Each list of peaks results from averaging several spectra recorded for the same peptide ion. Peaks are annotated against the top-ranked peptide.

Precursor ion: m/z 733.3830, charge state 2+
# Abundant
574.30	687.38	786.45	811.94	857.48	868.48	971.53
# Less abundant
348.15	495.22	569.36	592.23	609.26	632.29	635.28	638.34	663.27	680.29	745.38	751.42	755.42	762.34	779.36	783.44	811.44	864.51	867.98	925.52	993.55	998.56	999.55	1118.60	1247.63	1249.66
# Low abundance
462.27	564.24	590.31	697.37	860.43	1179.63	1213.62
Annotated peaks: {"574.30": "y5", "687.38": "y6 +I", "786.45": "y7 +V", "857.48": "y8 +A", "971.53": "y9 +N", "1118.60": "y10 +F", "1247.63": "y11 +E", "348.15": "b3 +FAE", "495.22": "b4 +F", "609.26": "b5 +N", "680.29": "b6 +A", "779.36": "b7 +V", "592.23": "b5-NH3", "663.27": "b6-NH3", "762.34": "b7-NH3"}
Proposed sequence: FAEFNAVIGGWVR
Estimated confidence: 99%
Formula: C70H100N18O17; Calculated monoisotopic mass: 1464.7514 Da; Cleavages seen: 7 of 12; Residues the ladder does not order: F1-A2, G9-R13

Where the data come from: Species of origin: Zea mays. Peptides were fragmented with CID.